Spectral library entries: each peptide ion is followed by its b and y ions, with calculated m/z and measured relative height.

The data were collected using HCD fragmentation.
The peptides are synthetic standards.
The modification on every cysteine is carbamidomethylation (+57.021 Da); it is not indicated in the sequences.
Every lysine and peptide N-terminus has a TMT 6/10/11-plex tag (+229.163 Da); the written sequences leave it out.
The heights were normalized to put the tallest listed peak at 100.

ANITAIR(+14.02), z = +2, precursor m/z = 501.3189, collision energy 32
813.503  31.0 <b6>
701.430  35.0 <y6>
700.419  62.0 <b5>
629.382  18.0 <b4>
587.388  6.0 <y5>
528.334  16.0 <b3>
474.303  12.0 <y4>
415.250  13.0 <b2>
373.256  3.0 <y3>
302.219  5.0 <y2>
301.207  18.0 <b1>
189.135  100.0 <y1>

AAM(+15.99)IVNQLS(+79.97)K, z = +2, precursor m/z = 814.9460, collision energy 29
1086.618  13.0 <b8>
973.534  20.0 <b7>
898.460  9.0 <y5>
845.475  17.0 <b6>
731.432  36.0 <b5>
632.364  43.0 <b4>
519.280  42.0 <b3>
376.276  100.0 <y1>
372.244  58.0 <b2>
301.207  72.0 <b1>

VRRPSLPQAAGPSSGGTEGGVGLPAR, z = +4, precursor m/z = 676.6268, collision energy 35
1244.623  2.0 <y14>
1157.591  3.0 <y13>
1124.603  4.0 <b22(2+)>
1070.559  5.0 <y12>
1046.558  26.0 <b20(2+)>
1018.048  5.0 <b19(2+)>
1013.537  5.0 <y11>
989.537  10.0 <b18(2+)>
956.516  5.0 <y10>
925.016  13.0 <b17(2+)>
874.492  50.0 <b16(2+)>
855.468  28.0 <y9>
845.981  26.0 <b15(2+)>
817.470  14.0 <b14(2+)>
773.954  20.0 <b13(2+)>
730.438  2.0 <b12(2+)>
726.426  92.0 <y8>
698.041  7.0 <b20(3+)>
681.912  54.0 <b11(2+)>
679.034  8.0 <b19(3+)>
669.404  31.0 <y7>
660.027  7.0 <b18(3+)>
653.401  21.0 <b10(2+)>
641.441  1.0 <b3>
617.883  10.0 <b9(2+)>
617.013  7.0 <b17(3+)>
612.383  15.0 <y6>
583.330  11.0 <b16(3+)>
582.364  6.0 <b8(2+)>
564.323  6.0 <b15(3+)>
545.316  3.0 <b14(3+)>
516.305  6.0 <b13(3+)>
513.314  100.0 <y5>
487.295  2.0 <b12(3+)>
469.809  1.0 <b6(2+)>
456.293  11.0 <y4>
454.944  10.0 <b11(3+)>
435.937  2.0 <b10(3+)>
412.258  2.0 <b9(3+)>
388.579  2.0 <b8(3+)>
343.209  41.0 <y3>
246.156  3.0 <y2>
175.119  11.0 <y1>
172.108  4.0 <y3(2+)>